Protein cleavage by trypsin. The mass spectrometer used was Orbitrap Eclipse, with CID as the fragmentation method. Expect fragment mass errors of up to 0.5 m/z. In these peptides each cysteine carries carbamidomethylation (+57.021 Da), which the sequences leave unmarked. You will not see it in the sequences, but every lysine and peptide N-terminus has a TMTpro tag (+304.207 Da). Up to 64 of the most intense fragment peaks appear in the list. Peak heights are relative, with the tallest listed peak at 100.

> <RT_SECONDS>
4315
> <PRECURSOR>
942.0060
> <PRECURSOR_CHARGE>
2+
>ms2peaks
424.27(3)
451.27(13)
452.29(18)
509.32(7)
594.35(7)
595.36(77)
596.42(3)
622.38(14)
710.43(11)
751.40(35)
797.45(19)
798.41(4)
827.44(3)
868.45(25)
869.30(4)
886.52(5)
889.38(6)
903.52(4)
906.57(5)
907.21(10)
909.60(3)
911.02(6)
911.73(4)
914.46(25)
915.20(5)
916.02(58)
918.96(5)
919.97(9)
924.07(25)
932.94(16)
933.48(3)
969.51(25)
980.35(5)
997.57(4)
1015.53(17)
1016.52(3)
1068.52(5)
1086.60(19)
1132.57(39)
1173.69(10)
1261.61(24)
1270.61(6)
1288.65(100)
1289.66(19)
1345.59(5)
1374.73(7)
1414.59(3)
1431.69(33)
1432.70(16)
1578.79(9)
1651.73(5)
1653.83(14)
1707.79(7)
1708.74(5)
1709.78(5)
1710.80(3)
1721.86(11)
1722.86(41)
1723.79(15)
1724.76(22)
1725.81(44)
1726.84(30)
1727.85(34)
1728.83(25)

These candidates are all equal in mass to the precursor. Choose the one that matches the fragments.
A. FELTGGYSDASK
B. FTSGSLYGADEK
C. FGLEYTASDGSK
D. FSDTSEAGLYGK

FGLEYTASDGSK, candidate C.

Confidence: secure
Annotation: {"424.27": "a1", "451.27": "y1", "452.29": "b1", "509.32": "b2", "594.35": "a3", "595.36": "y3", "596.42": "y3+i", "622.38": "b3", "710.43": "y4", "751.40": "b4", "797.45": "y5", "798.41": "y5+i", "868.45": "y6", "869.30": "y6+i", "886.52": "a5", "914.46": "b5", "932.94": "precursor-H2O(2+)", "969.51": "y7", "997.57": "b6-H2O", "1015.53": "b6", "1016.52": "b6+i", "1068.52": "b7-H2O", "1086.60": "b7", "1132.57": "y8", "1173.69": "b8", "1261.61": "y9", "1270.61": "b9-H2O", "1288.65": "b9", "1289.66": "b9+i", "1345.59": "b10", "1374.73": "y10", "1431.69": "y11", "1432.70": "b11"}